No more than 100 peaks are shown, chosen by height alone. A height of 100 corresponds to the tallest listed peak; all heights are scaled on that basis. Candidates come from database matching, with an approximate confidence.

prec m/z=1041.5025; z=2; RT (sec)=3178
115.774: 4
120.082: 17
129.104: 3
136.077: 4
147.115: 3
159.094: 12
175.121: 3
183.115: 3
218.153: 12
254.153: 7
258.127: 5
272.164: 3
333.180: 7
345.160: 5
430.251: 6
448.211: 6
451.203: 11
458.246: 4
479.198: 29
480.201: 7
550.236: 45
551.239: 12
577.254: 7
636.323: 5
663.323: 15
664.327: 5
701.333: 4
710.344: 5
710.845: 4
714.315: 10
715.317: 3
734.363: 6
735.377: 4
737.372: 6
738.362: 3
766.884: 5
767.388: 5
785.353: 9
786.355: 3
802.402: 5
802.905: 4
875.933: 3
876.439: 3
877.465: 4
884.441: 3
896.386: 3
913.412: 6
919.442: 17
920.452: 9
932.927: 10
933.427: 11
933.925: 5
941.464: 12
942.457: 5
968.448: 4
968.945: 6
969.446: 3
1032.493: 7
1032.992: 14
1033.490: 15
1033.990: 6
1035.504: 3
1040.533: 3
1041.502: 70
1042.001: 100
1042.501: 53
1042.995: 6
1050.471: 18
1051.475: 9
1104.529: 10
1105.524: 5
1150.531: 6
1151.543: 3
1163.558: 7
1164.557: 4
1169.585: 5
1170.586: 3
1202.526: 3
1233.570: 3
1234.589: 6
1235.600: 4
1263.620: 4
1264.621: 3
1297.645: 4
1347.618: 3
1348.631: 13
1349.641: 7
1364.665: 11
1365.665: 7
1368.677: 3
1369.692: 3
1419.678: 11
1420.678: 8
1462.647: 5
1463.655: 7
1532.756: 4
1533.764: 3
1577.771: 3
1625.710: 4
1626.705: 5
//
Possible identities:
#1 [Gln->pyro-Glu]-QGYFALANAIHQAHEDDAK: 99%
Modified residues: cyclisation to pyroglutamate on the N-terminus | Formula: C92H132N26O30 | Theoretical neutral mass: 2080.9603 Da | Cleavages seen: 16 of 18 | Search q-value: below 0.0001 | Neutral mass: 2080.990 Da | Order not fixed by the main ion series: Q1-Y3
Identified fragments: 120.08 is imm F, 129.10 is y1-18, 136.08 is imm Y, 147.12 is y1, 218.15 is y2, 333.18 is y3, 448.21 is y4, 451.20 is a4, 479.20 is b4, 480.20 is b4+i, 550.24 is b5, 551.24 is b5+i, 577.25 is y5, 663.32 is b6, 664.33 is b6+i, 701.33 is y13-18^2, 710.34 is y13^2, 710.85 is y13^2+i, 714.32 is y6, 715.32 is y6+i, 734.36 is b7, 766.88 is y14^2, 767.39 is y14^2+i, 785.35 is y7, 786.36 is y7+i, 802.40 is y15^2, 802.91 is y15^2+i, 875.93 is y16^2, 876.44 is y16^2+i, 896.39 is y8-17, 913.41 is y8, 919.44 is b9, 920.45 is b9+i, 932.93 is b17^2, 933.43 is b17^2+i, 933.93 is b17^2+2i, 968.45 is b18^2, 968.95 is b18^2+i, 969.45 is b18^2+2i, 1032.49 is p-18^2, 1032.99 is p-17^2, 1033.49 is p-17^2+i, 1033.99 is p-17^2+2i, 1041.50 is p^2, 1042.00 is p^2+i, 1042.50 is p^2+2i, 1043.00 is p^2+3i, 1050.47 is y9, 1051.48 is y9+i, 1163.56 is y10, 1164.56 is y10+i, 1169.59 is b11, 1170.59 is b11+i, 1234.59 is y11, 1235.60 is y11+i, 1297.65 is b12, 1348.63 is y12, 1349.64 is y12+i, 1368.68 is b13, 1419.68 is y13, 1420.68 is y13+i, 1532.76 is y14, 1533.76 is y14+i
Probably co-isolated: ISAWYDNEYGFTSNM[Oxidation]IR, 2+, precursor 1041.98. Ions: 175.12 is y1, 272.16 is b3, 458.25 is b4, 636.32 is y5, 737.37 is y6, 884.44 is y7, 941.46 is y8, 1104.53 is y9, 1233.57 is y10, 1347.62 is y11, 1462.65 is y12, 1625.71 is y13

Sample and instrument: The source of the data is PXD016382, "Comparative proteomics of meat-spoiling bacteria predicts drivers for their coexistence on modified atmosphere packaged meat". Conditions of this sample: material: bacterial cells; medium: meat simulation medium; time: exponential growth phase. Enzymatic digestion was performed using trypsin. Acquisition details: instrument Q Exactive HF-X, fragmentation HCD.